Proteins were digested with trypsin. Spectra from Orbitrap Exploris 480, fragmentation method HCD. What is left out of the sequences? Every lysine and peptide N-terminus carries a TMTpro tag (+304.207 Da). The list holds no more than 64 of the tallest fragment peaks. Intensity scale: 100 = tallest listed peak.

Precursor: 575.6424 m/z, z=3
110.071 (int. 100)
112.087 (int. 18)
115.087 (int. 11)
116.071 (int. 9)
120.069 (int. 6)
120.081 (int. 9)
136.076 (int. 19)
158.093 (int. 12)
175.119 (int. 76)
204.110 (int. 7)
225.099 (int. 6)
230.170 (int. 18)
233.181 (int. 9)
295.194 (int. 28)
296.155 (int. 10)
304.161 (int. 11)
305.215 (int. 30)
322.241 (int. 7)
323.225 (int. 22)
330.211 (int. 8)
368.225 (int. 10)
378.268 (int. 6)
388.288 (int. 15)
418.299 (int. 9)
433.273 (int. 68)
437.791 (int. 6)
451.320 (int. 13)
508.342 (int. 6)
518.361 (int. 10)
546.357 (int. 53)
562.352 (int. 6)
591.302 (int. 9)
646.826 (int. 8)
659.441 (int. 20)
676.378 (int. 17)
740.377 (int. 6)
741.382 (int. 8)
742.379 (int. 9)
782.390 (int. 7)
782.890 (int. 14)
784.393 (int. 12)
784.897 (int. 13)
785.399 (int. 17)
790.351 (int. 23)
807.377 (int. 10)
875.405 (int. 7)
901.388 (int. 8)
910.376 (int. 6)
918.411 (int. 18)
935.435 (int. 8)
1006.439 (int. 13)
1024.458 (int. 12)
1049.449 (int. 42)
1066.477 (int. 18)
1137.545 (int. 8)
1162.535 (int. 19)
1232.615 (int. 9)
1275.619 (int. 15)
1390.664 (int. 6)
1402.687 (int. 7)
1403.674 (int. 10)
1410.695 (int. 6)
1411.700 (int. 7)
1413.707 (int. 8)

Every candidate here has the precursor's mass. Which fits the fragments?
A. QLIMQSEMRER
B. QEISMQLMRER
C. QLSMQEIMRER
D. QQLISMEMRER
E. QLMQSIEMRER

A
The b and y ions that match come to 11 for A, 6 for B, 7 for C, 6 for D and 7 for E.

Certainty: 99%
Peak labels:
112.087: immonium R-NH3
158.093: y1-NH3
175.119: y1
296.155: y4²⁺
304.161: y2
305.215: whole tag
433.273: b1
518.361: a2
546.357: b2
591.302: y4
646.826: y10²⁺
659.441: b3
790.351: y6-NH3
807.377: y6
918.411: y7-NH3
935.435: y7
1049.449: y8-NH3
1066.477: y8
1162.535: y9-NH3
1275.619: y10-NH3